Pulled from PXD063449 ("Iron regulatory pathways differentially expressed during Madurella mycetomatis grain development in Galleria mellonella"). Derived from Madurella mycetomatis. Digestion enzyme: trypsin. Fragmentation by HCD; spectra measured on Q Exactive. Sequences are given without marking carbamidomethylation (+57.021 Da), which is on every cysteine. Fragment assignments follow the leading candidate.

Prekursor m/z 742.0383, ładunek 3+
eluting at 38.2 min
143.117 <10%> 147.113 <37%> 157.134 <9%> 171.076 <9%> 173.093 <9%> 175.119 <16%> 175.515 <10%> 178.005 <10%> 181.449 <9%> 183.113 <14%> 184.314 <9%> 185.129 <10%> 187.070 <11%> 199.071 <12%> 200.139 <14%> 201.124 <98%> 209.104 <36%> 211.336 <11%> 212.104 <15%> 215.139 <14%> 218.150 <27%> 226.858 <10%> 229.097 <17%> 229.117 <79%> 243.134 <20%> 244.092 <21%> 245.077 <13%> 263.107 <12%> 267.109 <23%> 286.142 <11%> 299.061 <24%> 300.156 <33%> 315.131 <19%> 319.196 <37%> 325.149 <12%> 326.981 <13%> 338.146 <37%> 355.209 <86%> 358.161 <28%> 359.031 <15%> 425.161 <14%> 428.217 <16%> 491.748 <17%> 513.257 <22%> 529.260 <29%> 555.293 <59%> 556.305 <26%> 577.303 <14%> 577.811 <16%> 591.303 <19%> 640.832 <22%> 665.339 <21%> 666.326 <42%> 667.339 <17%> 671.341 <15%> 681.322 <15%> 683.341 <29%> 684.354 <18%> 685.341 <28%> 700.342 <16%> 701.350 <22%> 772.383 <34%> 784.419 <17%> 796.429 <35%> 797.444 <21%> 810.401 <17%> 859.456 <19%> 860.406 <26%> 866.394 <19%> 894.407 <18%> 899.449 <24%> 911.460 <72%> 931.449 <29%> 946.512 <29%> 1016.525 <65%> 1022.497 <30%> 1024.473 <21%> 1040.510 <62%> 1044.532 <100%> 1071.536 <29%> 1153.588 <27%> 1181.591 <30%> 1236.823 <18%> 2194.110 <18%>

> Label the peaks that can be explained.
147.113 [y1], 218.150 [y2], 355.209 [y3], 555.293 [y5], 683.341 [y6], 796.429 [y7], 911.460 [y8], 1040.510 [y9], 1153.588 [y10], 577.303 [y10^2], 229.117 [b2], 300.156 [b3], 556.305 [b6], 685.341 [b7], 784.419 [b8], 899.449 [b9], 1071.536 [b11], 200.139 [y2-18], 665.339 [y6-18], 666.326 [y6-17], 1022.497 [y9-18], 667.339 [b7-18], 491.748 [b10-18^2], 201.124 [a2], 157.134 [internal-AL-28], 173.093 [internal-TA], 185.129 [internal-AL], 187.070 [internal-GE], 209.104 [internal-HA], 215.139 [internal-LE-28], 243.134 [internal-LE], 245.077 [internal-ED], 267.109 [internal-EH], 286.142 [internal-GEV], 338.146 [internal-AEH], 358.161 [internal-LED], 428.217 [internal-DLQA]

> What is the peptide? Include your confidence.
VEAAKGEVDTALEDLQAEHAK (confidence 99%)

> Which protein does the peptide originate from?
Uncharacterized protein (MMYC01_209311, A0A175VU27), residues 887 to 907.

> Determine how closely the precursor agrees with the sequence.
Calc. m/z 742.0412, error -4.0 ppm.

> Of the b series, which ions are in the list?
b2, b3, b6, b7, b8, b9 and b11.